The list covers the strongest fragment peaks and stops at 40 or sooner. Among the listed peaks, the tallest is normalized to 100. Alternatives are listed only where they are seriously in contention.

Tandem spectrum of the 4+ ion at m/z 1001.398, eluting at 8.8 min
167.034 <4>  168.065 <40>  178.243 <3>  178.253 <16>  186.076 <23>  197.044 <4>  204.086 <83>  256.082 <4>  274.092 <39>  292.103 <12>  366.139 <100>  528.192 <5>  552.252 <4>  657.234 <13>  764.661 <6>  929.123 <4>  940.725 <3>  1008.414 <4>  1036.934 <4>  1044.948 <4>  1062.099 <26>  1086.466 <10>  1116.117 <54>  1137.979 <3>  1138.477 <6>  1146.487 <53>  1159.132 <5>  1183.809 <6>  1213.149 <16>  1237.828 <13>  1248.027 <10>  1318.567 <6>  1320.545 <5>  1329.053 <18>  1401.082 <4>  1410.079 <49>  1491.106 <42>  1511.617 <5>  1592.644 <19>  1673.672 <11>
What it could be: unknown

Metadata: The sample was taken from Homo sapiens. Protease for the digest: trypsin. For these measurements the instrument was Orbitrap Fusion Lumos and fragmentation was done by HCD.